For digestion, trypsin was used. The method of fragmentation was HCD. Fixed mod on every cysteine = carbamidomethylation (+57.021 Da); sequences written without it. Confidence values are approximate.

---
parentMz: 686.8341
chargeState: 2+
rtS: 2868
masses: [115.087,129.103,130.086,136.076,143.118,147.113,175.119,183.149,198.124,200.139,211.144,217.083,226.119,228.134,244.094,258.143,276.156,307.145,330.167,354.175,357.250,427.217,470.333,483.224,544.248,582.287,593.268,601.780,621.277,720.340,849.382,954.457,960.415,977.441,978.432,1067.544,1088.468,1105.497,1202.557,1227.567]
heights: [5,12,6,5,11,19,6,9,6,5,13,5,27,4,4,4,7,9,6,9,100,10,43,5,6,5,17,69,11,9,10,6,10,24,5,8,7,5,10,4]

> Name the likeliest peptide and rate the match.
  GLPQQEVSEEEK 99%

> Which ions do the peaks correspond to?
[(147.11, "y_1"), (276.16, "y_2"), (621.28, "y_5"), (720.34, "y_6"), (849.38, "y_7"), (977.44, "y_8"), (1105.50, "y_9"), (1202.56, "y_10"), (601.78, "y_10²⁺"), (129.10, "y_1-H2O"), (130.09, "y_1-NH3"), (258.14, "y_2-H2O"), (960.42, "y_8-NH3"), (1088.47, "y_9-NH3"), (544.25, "y_9-H2O²⁺"), (593.27, "y_10-NH3²⁺"), (143.12, "a_2"), (183.15, "internal LP-CO"), (198.12, "internal PQ-CO"), (211.14, "internal LP"), (217.08, "internal SE"), (226.12, "internal PQ"), (354.18, "internal PQQ"), (582.29, "internal PQQEV")]

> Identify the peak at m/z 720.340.
At m/z 720.340: y_6, corresponding to the last 6 residues (VSEEEK), charge 1+.

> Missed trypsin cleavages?
None.

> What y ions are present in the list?
y1, y2, y5, y6, y7, y8, y9 and y10.